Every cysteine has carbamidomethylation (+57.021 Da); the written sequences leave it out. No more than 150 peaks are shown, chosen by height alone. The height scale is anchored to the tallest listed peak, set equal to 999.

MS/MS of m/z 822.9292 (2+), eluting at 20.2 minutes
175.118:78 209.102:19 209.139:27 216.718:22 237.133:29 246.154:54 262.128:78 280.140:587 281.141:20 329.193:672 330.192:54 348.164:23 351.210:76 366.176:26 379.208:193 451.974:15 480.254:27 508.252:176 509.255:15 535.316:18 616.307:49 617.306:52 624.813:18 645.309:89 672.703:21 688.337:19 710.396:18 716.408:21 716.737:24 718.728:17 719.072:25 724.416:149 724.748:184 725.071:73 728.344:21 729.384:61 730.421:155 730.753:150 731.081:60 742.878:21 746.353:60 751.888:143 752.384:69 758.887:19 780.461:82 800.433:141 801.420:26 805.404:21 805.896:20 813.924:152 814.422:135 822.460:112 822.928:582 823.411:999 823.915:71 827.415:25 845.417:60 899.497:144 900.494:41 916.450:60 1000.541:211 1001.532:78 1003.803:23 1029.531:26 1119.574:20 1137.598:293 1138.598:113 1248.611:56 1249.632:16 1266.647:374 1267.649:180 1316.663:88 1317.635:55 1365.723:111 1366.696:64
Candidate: AAHVEHTVAITADGPR
Confidence in the match: 0.99
Chemical formula: C70H113N23O23
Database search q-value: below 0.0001
From protein: Methionine aminopeptidase (map, Q0RJD0)
Measured neutral mass: 1643.844 Da
Order taken from the database: T11-D13, G14-P15
Interpreted peaks:
ion	m/z
y(1)	175.118
y(3)	329.193
y(6)	616.307
y(7)	729.384
y(8)	800.433
y(9)	899.497
y(10)	1000.541
y(11)	1137.598
y(12)	1266.647
y(13)	1365.723
y(14)(2+)	751.888
b(3)	280.140
b(4)	379.208
b(5)	508.252
b(6)	645.309
b(7)	746.353
b(8)	845.417
b(9)	916.450
b(10)	1029.531
b(13)	1316.663
y(11)-H2O	1119.574
y(12)-H2O	1248.611
y(12)-NH3	1249.632
y(12)-H2O(2+)	624.813
y(14)-H2O(2+)	742.878
b(3)-H2O	262.128
b(7)-H2O	728.344
b(8)-H2O	827.415
a(5)	480.254
p-H2O(2+)	813.924
p(2+)	822.928
internal AH	209.102
internal HV-CO	209.139
internal HV	237.133
internal HVE-H2O	348.164
internal HVE	366.176
b(3) isotope	281.141
b(5) isotope	509.255
y(14)(2+) isotope	752.384
p-H2O(2+) isotope	814.422
y(9) isotope	900.494
y(11) isotope	1138.598
y(12) isotope	1267.649

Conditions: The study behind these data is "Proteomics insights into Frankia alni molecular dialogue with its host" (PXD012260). This one is from Frankia alni ACN14a. Recorded for this sample: strain: ACN14a. Proteins were cut into peptides with trypsin. Spectrometer: Q Exactive.